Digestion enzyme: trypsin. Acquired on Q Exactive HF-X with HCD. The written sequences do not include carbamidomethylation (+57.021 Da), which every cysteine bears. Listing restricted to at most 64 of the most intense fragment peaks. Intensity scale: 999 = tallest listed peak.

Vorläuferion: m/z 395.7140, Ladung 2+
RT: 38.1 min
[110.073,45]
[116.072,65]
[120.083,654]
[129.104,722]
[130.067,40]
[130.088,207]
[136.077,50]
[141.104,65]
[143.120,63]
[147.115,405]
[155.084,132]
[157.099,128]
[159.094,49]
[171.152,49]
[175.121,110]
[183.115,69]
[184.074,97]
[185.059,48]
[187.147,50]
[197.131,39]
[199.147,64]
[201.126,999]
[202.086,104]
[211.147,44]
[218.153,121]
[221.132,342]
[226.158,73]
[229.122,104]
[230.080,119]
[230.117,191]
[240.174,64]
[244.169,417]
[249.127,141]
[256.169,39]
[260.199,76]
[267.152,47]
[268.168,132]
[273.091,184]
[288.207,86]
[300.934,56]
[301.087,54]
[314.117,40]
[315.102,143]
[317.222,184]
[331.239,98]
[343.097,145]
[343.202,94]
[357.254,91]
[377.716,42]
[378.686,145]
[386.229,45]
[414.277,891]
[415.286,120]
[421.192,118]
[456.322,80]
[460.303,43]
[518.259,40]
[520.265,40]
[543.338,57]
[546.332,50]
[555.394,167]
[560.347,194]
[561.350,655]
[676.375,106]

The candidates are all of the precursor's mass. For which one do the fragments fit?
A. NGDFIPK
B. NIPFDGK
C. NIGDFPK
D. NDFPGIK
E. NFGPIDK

Which one? D, NDFPGIK. For the b and y ions, the match counts are 4 for A, 2 for B, 3 for C, 7 for D and 2 for E.

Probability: 0.99
Matched peaks: 147.115 [y1]; 260.199 [y2]; 317.222 [y3]; 414.277 [y4]; 561.350 [y5]; 676.375 [y6]; 230.080 [b2]; 129.104 [y1-H2O]; 130.088 [y1-NH3]; 202.086 [a2]; 268.168 [internal PGI]; 120.083 [immonium F]